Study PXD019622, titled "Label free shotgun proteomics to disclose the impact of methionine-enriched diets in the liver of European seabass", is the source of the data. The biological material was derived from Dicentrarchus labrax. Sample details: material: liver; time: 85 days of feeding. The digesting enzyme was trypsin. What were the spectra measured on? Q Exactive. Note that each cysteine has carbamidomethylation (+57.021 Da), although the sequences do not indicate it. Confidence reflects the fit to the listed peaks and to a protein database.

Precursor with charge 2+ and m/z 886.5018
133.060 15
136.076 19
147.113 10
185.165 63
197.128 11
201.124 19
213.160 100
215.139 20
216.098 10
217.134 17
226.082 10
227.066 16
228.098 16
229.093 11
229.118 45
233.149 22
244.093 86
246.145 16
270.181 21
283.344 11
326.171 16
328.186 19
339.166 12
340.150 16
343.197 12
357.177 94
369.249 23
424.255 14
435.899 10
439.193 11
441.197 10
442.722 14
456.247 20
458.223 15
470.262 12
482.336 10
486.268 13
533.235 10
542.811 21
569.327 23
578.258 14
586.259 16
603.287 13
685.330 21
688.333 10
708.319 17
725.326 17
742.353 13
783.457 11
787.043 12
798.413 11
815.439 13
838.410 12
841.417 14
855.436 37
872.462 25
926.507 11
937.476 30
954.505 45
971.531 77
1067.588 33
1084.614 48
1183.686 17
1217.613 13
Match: VIFNNNLGVIVIDQLT (confidence 90%)
Mods: none; Monoisotopic mass: 1770.9880 Da; Bonds covered: 7 of 15; Organism: Dicentrarchus labrax; Measured neutral mass: 1770.989 Da; Order not fixed by the main ion series: V1-I2, F3-L7, I12-Q14, L15-T16
Peak identities:
- a(2), 185.165
- b(2), 213.160
- y(2)-H2O, 215.139
- y(2), 233.149
- int(LGV), 270.181
- int(VID), 328.186
- y(3)-H2O, 343.197
- int(IDQ), 357.177
- int(GVIV), 369.249
- int(VIDQ), 456.247
- y(4)-H2O, 458.223
- int(IDQL), 470.262
- b(6)-NH3, 685.330
- y(7)-H2O, 783.457
- b(7)-NH3, 798.413
- b(7), 815.439
- b(8)-NH3, 855.436
- b(8), 872.462
- b(9)-NH3, 954.505
- b(9), 971.531
- b(10)-NH3, 1067.588
- b(10), 1084.614
- b(11), 1183.686